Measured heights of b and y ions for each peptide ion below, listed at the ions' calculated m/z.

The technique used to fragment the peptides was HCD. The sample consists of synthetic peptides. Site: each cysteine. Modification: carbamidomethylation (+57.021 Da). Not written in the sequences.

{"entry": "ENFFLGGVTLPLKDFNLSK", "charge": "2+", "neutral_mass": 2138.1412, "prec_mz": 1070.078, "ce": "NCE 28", "ions": [[234.1448,8,"y2+"],[244.0928,8,"b2+"],[391.1612,20,"b3+"],[538.2296,8,"b4+"],[608.3402,12,"y5+"],[651.3137,8,"b5+"],[723.3672,8,"y6+"],[744.9247,8,"y14++"],[801.4667,8,"y15++"],[864.4250,4,"b8+"],[875.0009,12,"y16++"],[948.5351,8,"y17++"],[965.4727,4,"b9+"],[1061.5990,100,"y9+"],[1078.5568,4,"b10+"],[1174.6830,8,"y10+"],[1275.7307,24,"y11+"],[1374.7991,8,"y12+"],[1431.8206,8,"y13+"],[1488.8420,24,"y14+"],[1601.9261,4,"y15+"]]}

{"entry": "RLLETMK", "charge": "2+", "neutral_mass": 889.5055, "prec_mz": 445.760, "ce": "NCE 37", "ions": [[147.1128,75,"y1+"],[270.1924,13,"b2+"],[278.1533,21,"y2+"],[379.2010,6,"y3+"],[383.2765,32,"b3+"],[512.3191,100,"b4+"],[613.3668,78,"b5+"],[621.3276,4,"y5+"],[744.4073,13,"b6+"]]}

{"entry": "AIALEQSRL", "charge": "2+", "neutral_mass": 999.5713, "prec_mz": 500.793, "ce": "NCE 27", "ions": [[132.1019,5,"y1+"],[185.1284,48,"b2+"],[256.1656,31,"b3+"],[288.2030,2,"y2+"],[316.6718,2,"y5++"],[369.2496,4,"b4+"],[373.2138,5,"y6++"],[375.2350,8,"y3+"],[408.7323,8,"y7++"],[435.2456,3,"b8++"],[465.2744,3,"y8++"],[498.2922,2,"b5+"],[503.2936,20,"y4+"],[632.3362,50,"y5+"],[745.4203,35,"y6+"],[816.4574,100,"y7+"],[869.4839,3,"b8+"]]}